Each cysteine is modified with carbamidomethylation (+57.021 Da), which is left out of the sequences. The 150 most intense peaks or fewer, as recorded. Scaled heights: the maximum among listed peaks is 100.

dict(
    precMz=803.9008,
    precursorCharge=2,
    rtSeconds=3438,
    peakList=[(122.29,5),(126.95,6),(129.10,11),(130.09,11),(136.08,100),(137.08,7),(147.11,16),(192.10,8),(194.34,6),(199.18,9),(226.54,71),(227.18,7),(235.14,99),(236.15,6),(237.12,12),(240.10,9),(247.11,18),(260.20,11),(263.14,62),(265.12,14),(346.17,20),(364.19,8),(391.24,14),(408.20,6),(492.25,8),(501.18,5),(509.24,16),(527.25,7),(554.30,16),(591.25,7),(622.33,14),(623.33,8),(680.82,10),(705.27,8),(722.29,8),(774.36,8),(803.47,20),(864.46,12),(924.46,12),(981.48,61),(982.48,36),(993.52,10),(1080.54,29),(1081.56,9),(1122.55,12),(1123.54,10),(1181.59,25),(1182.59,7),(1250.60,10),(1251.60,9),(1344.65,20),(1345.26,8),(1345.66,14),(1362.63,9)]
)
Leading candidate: YVYTVGGNQAYMIK, probability 99%
PTMs: none
Chemical formula: C74H111N17O21S
Theoretical neutral mass: 1605.7861 Da
Stretches of unproven order: Y1-V2, G7-A10
Fragment matches:
129.10: y1-H2O
130.09: y1-NH3
136.08: Y immonium
137.08: Y immonium M+1
147.11: y1
235.14: a2
236.15: a2 M+1
237.12: int YT-CO
247.11: int YT-H2O
260.20: y2
263.14: b2
265.12: int YT
346.17: int VYT-H2O
364.19: int VYT
391.24: y3
509.24: b4-H2O
527.25: b4
554.30: y4
924.46: y8
981.48: y9
982.48: y9 M+1
1080.54: y10
1181.59: y11
1182.59: y11 M+1
1344.65: y12
1345.66: y12 M+1
Probably co-isolated: IIQQEEEIFQTAR/2 at m/z 802.92, with y5 622.33, y7 864.46, y9 1122.55, y10 1250.60

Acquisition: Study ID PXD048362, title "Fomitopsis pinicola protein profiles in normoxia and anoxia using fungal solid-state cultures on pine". Sample species: Fomitopsis pinicola. Enzymatic digestion was performed using trypsin. The data come from Orbitrap Exploris 480.